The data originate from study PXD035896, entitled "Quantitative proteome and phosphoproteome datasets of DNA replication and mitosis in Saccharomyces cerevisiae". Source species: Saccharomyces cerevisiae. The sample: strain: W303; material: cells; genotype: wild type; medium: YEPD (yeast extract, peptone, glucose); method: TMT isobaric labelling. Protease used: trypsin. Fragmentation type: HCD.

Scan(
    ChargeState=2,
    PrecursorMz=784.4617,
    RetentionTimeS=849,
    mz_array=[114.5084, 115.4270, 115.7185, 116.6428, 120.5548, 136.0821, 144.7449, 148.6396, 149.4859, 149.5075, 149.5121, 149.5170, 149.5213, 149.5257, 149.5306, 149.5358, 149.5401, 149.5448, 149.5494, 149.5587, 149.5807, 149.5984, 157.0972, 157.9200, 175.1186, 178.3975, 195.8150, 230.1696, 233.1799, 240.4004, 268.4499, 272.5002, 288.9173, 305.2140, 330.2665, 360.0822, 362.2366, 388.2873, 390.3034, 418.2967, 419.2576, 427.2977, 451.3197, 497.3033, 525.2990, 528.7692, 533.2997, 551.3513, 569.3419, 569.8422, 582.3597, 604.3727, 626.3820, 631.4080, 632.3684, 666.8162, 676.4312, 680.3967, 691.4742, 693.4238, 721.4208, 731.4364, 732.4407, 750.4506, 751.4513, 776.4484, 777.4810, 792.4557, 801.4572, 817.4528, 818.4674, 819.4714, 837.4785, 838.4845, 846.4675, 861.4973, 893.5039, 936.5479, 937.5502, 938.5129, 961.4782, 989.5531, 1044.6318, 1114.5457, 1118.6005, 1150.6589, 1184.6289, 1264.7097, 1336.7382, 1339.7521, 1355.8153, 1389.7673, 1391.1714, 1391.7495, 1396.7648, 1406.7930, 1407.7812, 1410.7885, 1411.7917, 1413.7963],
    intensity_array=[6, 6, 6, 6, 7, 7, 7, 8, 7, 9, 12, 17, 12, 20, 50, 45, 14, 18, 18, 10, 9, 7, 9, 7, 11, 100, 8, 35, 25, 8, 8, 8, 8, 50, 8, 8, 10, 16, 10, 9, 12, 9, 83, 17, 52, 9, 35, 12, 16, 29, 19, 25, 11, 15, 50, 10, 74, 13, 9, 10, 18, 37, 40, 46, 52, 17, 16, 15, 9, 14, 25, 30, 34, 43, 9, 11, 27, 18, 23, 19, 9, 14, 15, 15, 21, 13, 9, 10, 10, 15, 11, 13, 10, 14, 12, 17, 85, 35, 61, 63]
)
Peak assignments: 451.3197 y1, 582.3597 y2, 750.4506 y4, 837.4785 y5, 936.5479 y6, 419.2576 b1, 533.2997 b2, 632.3684 b3, 731.4364 b4, 818.4674 b5, 732.4407 y4-H2O, 819.4714 y5-H2O, 604.3727 a3, 305.2140 whole tag
Top hit: [TMTpro]-NNVVSPAMK[TMTpro]
Est. probability: 0.99
PTMs: a TMTpro tag on the N-terminus and a TMTpro tag on K9
Molecular formula: C56[13C]14H120N14[15N]4O19S
Calculated mass: 1566.9049 Da
Error: +2.5 ppm
Share of listed intensity explained: 24%
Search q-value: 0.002
Stretches of unproven order: P6-A7
Likely co-fragmented peptide: [TMTpro]-GYPVATPQK[TMTpro], charge 2, m/z 784.97; its peaks: 525.2990 b2, 676.4312 y3, 721.4208 b4, 777.4810 y4, 792.4557 b5, 893.5039 b6, 1044.6318 y7